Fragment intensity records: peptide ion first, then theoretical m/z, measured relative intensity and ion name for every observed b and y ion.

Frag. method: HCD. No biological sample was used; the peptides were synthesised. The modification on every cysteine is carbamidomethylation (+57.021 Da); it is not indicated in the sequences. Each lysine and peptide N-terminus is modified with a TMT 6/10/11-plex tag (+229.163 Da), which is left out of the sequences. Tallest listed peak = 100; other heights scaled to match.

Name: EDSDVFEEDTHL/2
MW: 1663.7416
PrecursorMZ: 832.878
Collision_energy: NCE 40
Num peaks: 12
269.161 32 y2+
359.213 20 b1+
370.208 5 y3+
474.240 22 b2+
485.235 1 y4+
561.272 5 b3+
676.299 100 b4+
775.367 40 b5+
922.436 16 b6+
1051.478 9 b7+
1180.521 3 b8+
1295.548 8 b9+

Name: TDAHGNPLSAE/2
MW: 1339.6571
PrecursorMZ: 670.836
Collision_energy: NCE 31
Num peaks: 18
148.060 4 y1+
219.098 2 y2+
306.130 3 y3+
356.185 6 b5++
412.698 1 y8++
413.206 100 b6++
446.245 10 b2+
461.733 49 b7++
516.266 18 y5+
517.282 12 b3+
518.275 25 b8++
561.791 11 b9++
597.309 3 b10++
630.309 1 y6+
654.341 12 b4+
711.362 8 b5+
825.405 34 b6+
1035.542 1 b8+

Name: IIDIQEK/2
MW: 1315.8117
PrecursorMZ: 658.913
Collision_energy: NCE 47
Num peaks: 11
343.254 82 b1+
376.276 39 y1+
456.338 20 b2+
505.318 19 y2+
571.365 100 b3+
633.377 12 y3+
684.449 7 b4+
746.461 10 y4+
812.508 5 b5+
861.488 5 y5+
974.572 3 y6+

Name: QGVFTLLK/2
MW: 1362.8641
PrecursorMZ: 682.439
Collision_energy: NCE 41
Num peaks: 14
358.229 77 b1+
376.276 100 y1+
415.250 89 b2+
489.360 56 y2+
514.319 78 b3+
602.444 28 y3+
661.387 42 b4+
703.492 26 y4+
762.435 45 b5+
850.560 25 y5+
875.519 23 b6+
949.628 4 y6+
988.603 11 b7+
1006.650 17 y7+

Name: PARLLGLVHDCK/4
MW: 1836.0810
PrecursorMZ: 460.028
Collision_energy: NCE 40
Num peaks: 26
268.657 3 y2++
277.684 15 b3++
334.226 4 b4++
376.276 61 y1+
390.768 5 b5++
394.700 27 y4++
396.259 3 b9+++
398.260 12 b2+
419.279 71 b6++
434.601 6 b10+++
444.234 2 y5++
475.821 100 b7++
525.355 48 b8++
529.287 3 y7++
536.306 81 y2+
554.361 3 b3+
585.829 1 y8++
593.885 2 b9++
651.333 72 y3+
731.414 1 b11++
780.529 1 b5+
788.392 16 y4+
837.551 25 b6+
887.461 2 y5+
950.635 35 b7+
1049.703 6 b8+

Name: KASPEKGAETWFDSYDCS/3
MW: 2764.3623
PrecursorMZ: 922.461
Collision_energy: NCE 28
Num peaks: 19
266.081 100 y2+
294.218 17 b1++
329.736 11 b2++
373.252 26 b3++
381.107 35 y3+
486.300 9 b5++
544.171 11 y4+
587.428 17 b1+
631.203 12 y5+
664.929 27 b6++
728.958 18 b8++
793.479 47 b9++
844.003 52 b10++
937.043 44 b11++
1010.577 41 b12++
1068.091 56 b13++
1111.607 39 b14++
1193.138 20 b15++
1250.652 48 b16++

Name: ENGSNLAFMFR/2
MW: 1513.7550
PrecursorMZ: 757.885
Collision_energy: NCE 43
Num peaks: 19
175.119 68 y1+
322.187 16 y2+
359.213 37 b1+
453.228 11 y3+
473.256 15 b2+
530.277 14 b3+
600.296 12 y4+
617.309 19 b4+
671.333 13 y5+
731.352 100 b5+
784.417 6 y6+
844.436 39 b6+
898.460 8 y7+
915.473 41 b7+
985.492 3 y8+
1042.514 8 y9+
1062.542 12 b8+
1156.557 14 y10+
1193.582 1 b9+

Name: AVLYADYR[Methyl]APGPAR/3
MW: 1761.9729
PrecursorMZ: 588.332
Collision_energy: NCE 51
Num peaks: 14
172.108 15 y3++
175.119 76 y1+
246.156 7 y2+
301.207 100 b1+
343.209 11 y3+
400.230 12 y4+
400.276 92 b2+
451.254 16 y8++
497.283 52 y5+
513.360 57 b3+
568.320 30 y6+
676.423 13 b4+
747.460 5 b5+
862.487 10 b6+